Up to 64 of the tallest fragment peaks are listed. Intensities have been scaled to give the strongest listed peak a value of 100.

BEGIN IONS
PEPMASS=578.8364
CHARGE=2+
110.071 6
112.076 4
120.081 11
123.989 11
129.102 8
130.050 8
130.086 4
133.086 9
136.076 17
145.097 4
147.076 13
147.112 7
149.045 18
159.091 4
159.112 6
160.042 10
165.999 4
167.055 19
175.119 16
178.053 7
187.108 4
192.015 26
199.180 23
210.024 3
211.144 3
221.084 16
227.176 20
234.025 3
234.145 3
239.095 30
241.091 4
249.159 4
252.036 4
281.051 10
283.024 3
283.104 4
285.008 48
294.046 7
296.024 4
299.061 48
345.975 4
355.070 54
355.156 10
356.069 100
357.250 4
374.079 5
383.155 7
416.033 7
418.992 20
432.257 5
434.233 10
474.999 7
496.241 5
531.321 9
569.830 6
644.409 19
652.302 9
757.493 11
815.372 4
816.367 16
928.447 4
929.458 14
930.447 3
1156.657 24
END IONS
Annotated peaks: 175.119 (y1) | 432.257 (y4) | 531.321 (y5) | 644.409 (y6) | 757.493 (y7) | 283.104 (b3-H2O) | 383.155 (b4-NH3) | 496.241 (b5-NH3) | 569.830 (prec-H2O++)
Assignment: QGDVILVSGIR
Certainty: very likely
Lower-ranked matches: -
Modified residues: none
Elemental formula: C50H89N15O16
Error: -2.5 ppm
Cleavages seen: 5 of 10
From protein: Nuclear pore membrane glycoprotein 210-like (NUP210L, Q5VU65)
Residues: 213-223
Residues whose order the peaks leave open: Q1-V4, S8-I10

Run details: Proteins were proteolysed with trypsin. The measurements were made on Orbitrap Fusion. Fragment peaks have been charge-reduced to 1+ wherever their charge could be determined.